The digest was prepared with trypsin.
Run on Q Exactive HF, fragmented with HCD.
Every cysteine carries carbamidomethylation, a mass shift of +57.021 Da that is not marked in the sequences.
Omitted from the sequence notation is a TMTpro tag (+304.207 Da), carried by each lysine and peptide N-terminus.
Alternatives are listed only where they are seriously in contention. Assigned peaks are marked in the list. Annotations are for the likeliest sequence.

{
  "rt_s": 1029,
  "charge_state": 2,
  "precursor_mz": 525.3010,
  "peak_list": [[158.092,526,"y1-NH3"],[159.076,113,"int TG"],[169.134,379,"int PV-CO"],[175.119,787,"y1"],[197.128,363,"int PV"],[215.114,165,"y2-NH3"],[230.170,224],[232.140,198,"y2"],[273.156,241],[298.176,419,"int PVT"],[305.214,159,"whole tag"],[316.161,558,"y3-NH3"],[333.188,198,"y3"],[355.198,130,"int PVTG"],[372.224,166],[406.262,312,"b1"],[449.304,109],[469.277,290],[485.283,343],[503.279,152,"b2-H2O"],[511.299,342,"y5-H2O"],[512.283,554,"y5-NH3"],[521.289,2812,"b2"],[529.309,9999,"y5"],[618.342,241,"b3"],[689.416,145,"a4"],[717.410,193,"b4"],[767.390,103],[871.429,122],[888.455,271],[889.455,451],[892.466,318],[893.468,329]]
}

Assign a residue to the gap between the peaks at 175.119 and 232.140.
The two peaks differ by 57.021; this matches glycine (G), residue mass 57.021.

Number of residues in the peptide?
Peptide length = 7 residues.

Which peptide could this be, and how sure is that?
TDPVTGR, probability 99%

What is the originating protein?
Heterogeneous nuclear ribonucleoprotein D-like (Hnrnpdl, Q9Z130), residues 62 to 68.

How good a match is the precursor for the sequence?
m/z calculated: 525.2992. Resulting error: +3.5 ppm.

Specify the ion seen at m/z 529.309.
The peak at m/z 529.309 is y5: the last 5 residues (PVTGR), charge 1+.